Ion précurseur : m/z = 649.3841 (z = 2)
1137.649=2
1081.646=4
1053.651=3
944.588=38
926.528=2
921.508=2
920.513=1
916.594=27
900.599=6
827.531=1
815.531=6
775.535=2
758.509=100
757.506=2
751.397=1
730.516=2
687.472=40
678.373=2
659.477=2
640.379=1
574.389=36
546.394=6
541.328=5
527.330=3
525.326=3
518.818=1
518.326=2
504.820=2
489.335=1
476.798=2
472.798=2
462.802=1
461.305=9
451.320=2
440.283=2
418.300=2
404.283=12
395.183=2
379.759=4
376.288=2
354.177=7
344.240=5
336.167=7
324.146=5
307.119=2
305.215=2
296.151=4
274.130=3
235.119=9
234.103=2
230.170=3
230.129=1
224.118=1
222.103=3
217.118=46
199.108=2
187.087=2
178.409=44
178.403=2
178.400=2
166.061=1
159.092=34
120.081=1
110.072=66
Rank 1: [+304.2071]-VGIIAWHPT
Match confidence: 99%
Modified residues: a TMTpro tag on the N-terminus | Precursor mass error: +1.7 ppm | Backbone bonds with an ion: 7 of 8 | From protein: Coronin-1B (CORO1B, Q9BR76) | Protein's organism: Homo sapiens | Observed mass: 1296.754 Da | Residues the ladder does not order: P8-T9
Ions assigned:
mz,ion
110.072,imm H
159.092,imm W
199.108,y2-H2O
217.118,y2
235.119,HP internal
296.151,WH-CO internal
305.215,cleaved tag
324.146,WH internal
336.167,y3-H2O
354.177,y3
376.288,a1
395.183,AWH internal
404.283,b1
461.305,b2
541.328,b7++
546.394,a3
574.389,b3
640.379,parent-H2O++
659.477,a4
687.472,b4
730.516,a5
758.509,b5
916.594,a6
944.588,b6
1053.651,a7
1081.646,b7

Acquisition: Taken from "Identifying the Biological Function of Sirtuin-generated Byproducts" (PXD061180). This sample is of Homo sapiens origin. Experimental condition: strain: HCT116; material: cell lysate; extract: soluble fraction after 48-58 °C heat gradient; multiplexed treatments: water control, O-acetyl-ADP-ribose, ADP-ribose, nicotinamide, NAD, AMP (1 mM each). Enzyme: trypsin. Data were collected with HCD fragmentation on Orbitrap Fusion Lumos.